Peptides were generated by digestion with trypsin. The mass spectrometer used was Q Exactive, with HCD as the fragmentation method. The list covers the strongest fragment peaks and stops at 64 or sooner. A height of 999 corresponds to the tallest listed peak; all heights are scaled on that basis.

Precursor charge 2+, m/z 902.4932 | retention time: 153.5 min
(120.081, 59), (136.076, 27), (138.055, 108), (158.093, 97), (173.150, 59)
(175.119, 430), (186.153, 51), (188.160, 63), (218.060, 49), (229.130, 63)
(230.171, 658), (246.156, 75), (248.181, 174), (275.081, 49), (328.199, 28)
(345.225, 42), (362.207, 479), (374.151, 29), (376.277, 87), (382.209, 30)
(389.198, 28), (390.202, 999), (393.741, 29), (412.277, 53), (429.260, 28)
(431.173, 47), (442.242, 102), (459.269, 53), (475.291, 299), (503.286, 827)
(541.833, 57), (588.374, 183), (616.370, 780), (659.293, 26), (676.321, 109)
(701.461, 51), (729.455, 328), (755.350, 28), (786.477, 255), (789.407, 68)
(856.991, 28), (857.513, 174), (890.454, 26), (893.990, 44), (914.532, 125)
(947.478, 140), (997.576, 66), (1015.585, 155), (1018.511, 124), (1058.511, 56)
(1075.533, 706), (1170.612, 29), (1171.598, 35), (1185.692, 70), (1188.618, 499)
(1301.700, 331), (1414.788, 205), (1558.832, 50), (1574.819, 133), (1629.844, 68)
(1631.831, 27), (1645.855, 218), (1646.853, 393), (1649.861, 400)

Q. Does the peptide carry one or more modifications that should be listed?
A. Yes, list a TMT 6/10/11-plex tag on the N-terminus, carbamidomethylation on C1 and carbamidomethylation on C11.

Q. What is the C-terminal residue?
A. Arginine, R.

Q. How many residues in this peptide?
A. Residue count: 15.

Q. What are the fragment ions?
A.
y1-NH3: 158.093
y1: 175.119
internal-GC[+57.0215]: 218.060
y2-NH3: 229.130
tag ion: 230.171
y2: 246.156
internal-C[+57.0215]N: 275.081
y3-NH3: 328.199
y3: 345.225
a1: 362.207
internal-C[+57.0215]NV: 374.151
b1: 390.202
internal-GC[+57.0215]NV: 431.173
y4-NH3: 442.242
y4: 459.269
a2: 475.291
b2: 503.286
a3: 588.374
b3: 616.370
y6-NH3: 659.293
y6: 676.321
a4: 701.461
b4: 729.455
b5: 786.477
y7: 789.407
b6: 857.513
y8: 890.454
p-NH3²⁺: 893.990
b7: 914.532
y9: 947.478
b8-H2O: 997.576
b8: 1015.585
y10: 1018.511
y11-NH3: 1058.511
y11: 1075.533
y12-H2O: 1170.612
y12-NH3: 1171.598
b10: 1185.692
y12: 1188.618
y13: 1301.700
y14: 1414.788
b13: 1558.832

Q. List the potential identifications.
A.
* [+229.1629]-C[+57.0215]LLLGAGTLGC[+57.0215]NVAR	0.99

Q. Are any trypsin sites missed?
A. No, none.

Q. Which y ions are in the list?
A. y1, y2, y3, y4, y6, y7, y8, y9, y10, y11, y12, y13 and y14.

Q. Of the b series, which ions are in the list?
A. b1, b2, b3, b4, b5, b6, b7, b8, b10 and b13.

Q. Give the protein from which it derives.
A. Ubiquitin-like modifier-activating enzyme ATG7 (ATG7, O95352), residues 358 to 372.